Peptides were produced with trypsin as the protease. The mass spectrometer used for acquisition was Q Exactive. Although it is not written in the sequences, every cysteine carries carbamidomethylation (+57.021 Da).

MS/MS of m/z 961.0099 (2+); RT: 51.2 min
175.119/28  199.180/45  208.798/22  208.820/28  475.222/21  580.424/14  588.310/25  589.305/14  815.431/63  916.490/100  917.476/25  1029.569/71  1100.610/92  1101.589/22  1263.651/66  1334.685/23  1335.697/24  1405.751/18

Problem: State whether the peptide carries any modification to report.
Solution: No, nothing to report.

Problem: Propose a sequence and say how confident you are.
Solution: LIDSSAAYALTGAVIANDR
Assignment confidence: 0.99
Close rivals: nothing close

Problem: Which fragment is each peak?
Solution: 175.119: y1, 199.180: a2, 475.222: y4, 588.310: y5, 815.431: y8, 916.490: y9, 1029.569: y10, 1100.610: y11, 1263.651: y12, 1334.685: y13, 1335.697: y13 13C, 1405.751: y14